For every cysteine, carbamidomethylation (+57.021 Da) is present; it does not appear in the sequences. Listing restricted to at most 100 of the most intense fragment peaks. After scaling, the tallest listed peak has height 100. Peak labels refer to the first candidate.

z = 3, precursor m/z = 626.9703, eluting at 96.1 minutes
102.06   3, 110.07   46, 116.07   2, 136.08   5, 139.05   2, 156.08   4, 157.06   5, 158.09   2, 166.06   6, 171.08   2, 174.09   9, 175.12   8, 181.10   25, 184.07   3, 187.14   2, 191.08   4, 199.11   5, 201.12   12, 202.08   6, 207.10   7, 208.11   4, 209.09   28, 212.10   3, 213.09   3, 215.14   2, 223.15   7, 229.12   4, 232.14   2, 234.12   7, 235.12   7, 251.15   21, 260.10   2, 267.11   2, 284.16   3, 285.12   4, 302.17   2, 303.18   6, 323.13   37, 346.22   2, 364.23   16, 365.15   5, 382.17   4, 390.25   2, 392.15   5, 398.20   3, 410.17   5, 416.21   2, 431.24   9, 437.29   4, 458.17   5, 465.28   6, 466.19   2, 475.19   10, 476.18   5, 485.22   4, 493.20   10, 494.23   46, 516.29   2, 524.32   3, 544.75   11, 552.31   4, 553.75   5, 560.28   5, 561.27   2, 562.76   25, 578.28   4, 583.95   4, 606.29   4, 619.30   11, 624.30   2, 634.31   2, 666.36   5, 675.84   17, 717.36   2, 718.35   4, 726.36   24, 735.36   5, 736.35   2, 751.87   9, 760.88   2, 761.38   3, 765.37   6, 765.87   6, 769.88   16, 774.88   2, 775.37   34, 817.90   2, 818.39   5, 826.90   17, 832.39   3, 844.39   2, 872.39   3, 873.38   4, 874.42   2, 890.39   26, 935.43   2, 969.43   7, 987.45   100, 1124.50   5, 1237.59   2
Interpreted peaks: 987.45 y10, 110.07 H immonium, 494.23 y10(2+), 323.13 b3-18, 775.37 y8, 209.09 b2-18, 890.39 y9, 562.76 y11(2+), 726.36 y14(2+), 251.15 int(LH), 675.84 y13(2+), 826.90 y16(2+), 364.23 int(ILH), 769.88 y15(2+), 619.30 y12(2+), 174.09 int(NS-28), 431.24 y4, 175.12 y1, 969.43 y10-18, 223.15 int(LH-28), 235.12 int(HP), 465.28 int(TILH), 303.18 y3, 202.08 int(NS), 1124.50 y11, 818.39 y16-17(2+), 410.17 b4-18, 199.11 a2, 560.28 y5, 553.75 y11-18(2+), 583.95 y17(3+), 718.35 y7, 485.22 y10-18(2+), 184.07 int(NS-18), 102.06 a1, 212.10 int(PN), 284.16 int(STI-18), 213.09 int(PN[Deamidated]), 872.39 y9-18, 761.38 y15-18(2+)+i, 302.17 int(STI), 1237.59 y12, 717.36 y14-18(2+), 760.88 y15-18(2+), 215.14 int(TI), 817.90 y16-18(2+), 624.30 b6-18, 416.21 int(NSTI), 158.09 y1-17, 187.14 int(TI-28)
Candidates, best first:
1. EPNSTILHPN[Deamidated]GGTEQGAR	0.99
Modified residues: deamidation on N10
Molecular formula: C77H123N25O30
Calculated monoisotopic mass: 1877.8868 Da
Matched intensity: 72%
Protein: Plasma membrane ascorbate-dependent reductase CYBRD1 (CYBRD1, Q53TN4)
Residues: 229-246
Organism: Homo sapiens
Measured neutral mass: 1877.889 Da

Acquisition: Origin (species): Homo sapiens. Conditions of this sample: fraction: 06. The protease used was trypsin. How were the ions fragmented? By HCD.